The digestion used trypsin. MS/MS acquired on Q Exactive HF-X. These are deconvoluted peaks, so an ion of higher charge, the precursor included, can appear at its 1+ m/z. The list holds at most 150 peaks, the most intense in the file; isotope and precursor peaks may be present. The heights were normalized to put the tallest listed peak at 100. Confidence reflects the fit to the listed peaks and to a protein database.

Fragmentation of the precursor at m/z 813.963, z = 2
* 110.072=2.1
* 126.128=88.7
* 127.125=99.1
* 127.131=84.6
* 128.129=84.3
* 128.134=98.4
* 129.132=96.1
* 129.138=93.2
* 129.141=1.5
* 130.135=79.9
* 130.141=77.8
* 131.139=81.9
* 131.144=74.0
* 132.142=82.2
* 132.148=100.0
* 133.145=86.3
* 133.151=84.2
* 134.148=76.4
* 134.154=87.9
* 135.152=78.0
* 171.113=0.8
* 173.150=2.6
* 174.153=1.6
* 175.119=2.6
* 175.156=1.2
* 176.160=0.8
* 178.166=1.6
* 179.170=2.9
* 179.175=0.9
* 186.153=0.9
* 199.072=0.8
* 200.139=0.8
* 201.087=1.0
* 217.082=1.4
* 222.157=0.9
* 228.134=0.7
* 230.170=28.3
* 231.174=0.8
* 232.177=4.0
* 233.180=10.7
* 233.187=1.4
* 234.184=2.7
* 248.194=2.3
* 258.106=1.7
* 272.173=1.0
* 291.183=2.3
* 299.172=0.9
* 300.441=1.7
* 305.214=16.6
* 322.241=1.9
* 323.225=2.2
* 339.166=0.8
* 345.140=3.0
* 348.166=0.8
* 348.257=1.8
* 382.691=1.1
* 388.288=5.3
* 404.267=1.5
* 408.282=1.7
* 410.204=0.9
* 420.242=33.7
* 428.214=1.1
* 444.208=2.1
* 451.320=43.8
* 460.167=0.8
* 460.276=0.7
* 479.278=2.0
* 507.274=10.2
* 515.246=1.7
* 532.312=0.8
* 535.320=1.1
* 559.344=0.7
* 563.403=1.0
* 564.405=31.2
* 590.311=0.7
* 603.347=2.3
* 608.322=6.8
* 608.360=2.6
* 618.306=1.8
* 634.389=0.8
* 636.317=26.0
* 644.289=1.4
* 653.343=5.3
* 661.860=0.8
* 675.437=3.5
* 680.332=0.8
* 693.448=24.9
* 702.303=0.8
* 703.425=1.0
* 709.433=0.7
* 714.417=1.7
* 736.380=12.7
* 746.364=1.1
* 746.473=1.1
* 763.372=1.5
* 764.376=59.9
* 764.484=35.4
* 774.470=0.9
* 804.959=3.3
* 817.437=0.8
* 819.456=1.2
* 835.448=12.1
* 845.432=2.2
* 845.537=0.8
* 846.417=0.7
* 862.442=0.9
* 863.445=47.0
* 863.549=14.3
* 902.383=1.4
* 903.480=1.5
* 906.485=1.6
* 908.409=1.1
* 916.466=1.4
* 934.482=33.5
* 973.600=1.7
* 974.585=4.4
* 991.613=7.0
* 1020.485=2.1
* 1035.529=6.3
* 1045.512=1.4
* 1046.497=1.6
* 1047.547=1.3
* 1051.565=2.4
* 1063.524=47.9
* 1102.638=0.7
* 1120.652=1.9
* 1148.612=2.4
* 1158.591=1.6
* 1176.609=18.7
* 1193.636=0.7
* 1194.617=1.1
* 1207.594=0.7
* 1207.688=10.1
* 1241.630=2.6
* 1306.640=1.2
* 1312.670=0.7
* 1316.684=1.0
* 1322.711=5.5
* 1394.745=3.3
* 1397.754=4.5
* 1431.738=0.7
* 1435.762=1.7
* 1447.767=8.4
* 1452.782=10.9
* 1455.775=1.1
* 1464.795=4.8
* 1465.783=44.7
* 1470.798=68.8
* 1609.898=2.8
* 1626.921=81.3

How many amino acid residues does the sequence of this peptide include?
The peptide is 9 residues long.

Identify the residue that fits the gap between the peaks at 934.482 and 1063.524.
Taking the difference yields 129.042, in agreement with glutamate (E), residue mass 129.043.

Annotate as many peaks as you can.
451.320 = y1; 564.405 = y2; 693.448 = y3; 764.484 = y4; 863.549 = y5; 991.613 = y6; 1120.652 = y7; 1207.688 = y8; 420.242 = b1; 507.274 = b2; 636.317 = b3; 764.376 = b4; 863.445 = b5; 934.482 = b6; 1063.524 = b7; 1176.609 = b8; 675.437 = y3-H2O; 746.473 = y4-H2O; 845.537 = y5-H2O; 973.600 = y6-H2O; 974.585 = y6-NH3; 1102.638 = y7-H2O; 618.306 = b3-H2O; 746.364 = b4-H2O; 845.432 = b5-H2O; 846.417 = b5-NH3; 916.466 = b6-H2O; 1045.512 = b7-H2O; 1046.497 = b7-NH3; 1158.591 = b8-H2O; 479.278 = a2; 608.322 = a3; 736.380 = a4; 835.448 = a5; 906.485 = a6; 1035.529 = a7; 1148.612 = a8; 804.959 = p-H2O 2+; 1626.921 = p; 171.113 = int. VA; 199.072 = int. SE-H2O; 200.139 = int. QV-CO; 201.087 = int. AE; 217.082 = int. SE; 228.134 = int. QV; 299.172 = int. QVA; 345.140 = int. SEQ; 428.214 = int. EQVA; 444.208 = int. SEQV; 305.214 = intact tag; 126.128 = reporter ion; 127.125 = reporter ion; 127.131 = reporter ion; 128.129 = reporter ion; 128.134 = reporter ion; 129.132 = reporter ion; 129.138 = reporter ion; 129.141 = reporter ion; 130.135 = reporter ion; 130.141 = reporter ion; 131.139 = reporter ion; 131.144 = reporter ion; 132.142 = reporter ion; 132.148 = reporter ion; 133.145 = reporter ion; 133.151 = reporter ion; 134.148 = reporter ion; 134.154 = reporter ion; 135.152 = reporter ion

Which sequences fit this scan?
[TMTpro]-DSEQVAELK[TMTpro], probability 0.99

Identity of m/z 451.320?
mz=451.320; ion=y1; description=the last residue (K), charge 1+

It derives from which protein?
General vesicular transport factor p115 (USO1, O60763), residues 783 to 791.